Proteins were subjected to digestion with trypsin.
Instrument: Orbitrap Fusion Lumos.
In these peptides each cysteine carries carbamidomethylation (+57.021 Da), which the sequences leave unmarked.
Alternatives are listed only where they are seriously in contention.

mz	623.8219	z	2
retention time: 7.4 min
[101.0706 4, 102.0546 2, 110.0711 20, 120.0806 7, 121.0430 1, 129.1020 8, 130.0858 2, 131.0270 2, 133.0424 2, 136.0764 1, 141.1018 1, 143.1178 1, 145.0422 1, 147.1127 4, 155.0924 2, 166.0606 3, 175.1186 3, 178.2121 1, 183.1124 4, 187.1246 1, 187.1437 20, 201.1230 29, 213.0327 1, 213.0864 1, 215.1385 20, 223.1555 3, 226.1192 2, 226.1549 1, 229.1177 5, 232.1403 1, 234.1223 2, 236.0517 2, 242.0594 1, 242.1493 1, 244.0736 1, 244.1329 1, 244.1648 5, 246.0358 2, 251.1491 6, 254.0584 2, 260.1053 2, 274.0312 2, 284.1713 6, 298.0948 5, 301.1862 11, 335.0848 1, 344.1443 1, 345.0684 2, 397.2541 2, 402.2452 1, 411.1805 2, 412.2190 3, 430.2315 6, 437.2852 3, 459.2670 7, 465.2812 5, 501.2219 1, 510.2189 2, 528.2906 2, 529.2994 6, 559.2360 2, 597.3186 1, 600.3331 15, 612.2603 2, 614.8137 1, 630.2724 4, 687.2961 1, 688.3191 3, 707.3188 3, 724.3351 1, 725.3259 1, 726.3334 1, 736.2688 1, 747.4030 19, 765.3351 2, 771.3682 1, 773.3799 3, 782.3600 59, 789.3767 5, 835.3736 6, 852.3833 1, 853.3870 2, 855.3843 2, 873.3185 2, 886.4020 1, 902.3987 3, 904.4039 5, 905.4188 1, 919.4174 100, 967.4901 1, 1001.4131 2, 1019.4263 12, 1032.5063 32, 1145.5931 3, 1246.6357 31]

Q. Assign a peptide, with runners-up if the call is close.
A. TLIHCYGGLGR, 99%

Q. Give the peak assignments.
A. y1 at 175.1186, y2 at 232.1403, y4 at 402.2452, y5 at 459.2670, y7 at 782.3600, y8 at 919.4174, y9 at 1032.5063, y10 at 1145.5931, b2 at 215.1385, b4 at 465.2812, y7-NH3 at 765.3351, y8-NH3 at 902.3987, a2 at 187.1437, a4 at 437.2852, prec-H2O^2 at 614.8137, prec at 1246.6357, int IH-CO at 223.1555, int IH at 251.1491, int HC at 298.0948, int IHC at 411.1805, imm(H) at 110.0711, imm(C(cam)) at 133.0424, imm(Y) at 136.0764

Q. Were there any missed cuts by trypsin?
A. Zero missed sites.

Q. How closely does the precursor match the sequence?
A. The computed m/z is 623.8217; the error is therefore +0.3 ppm.

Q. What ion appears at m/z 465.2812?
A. Ion b4 is the peak at m/z 465.2812: the first 4 residues (TLIH), charge 1+.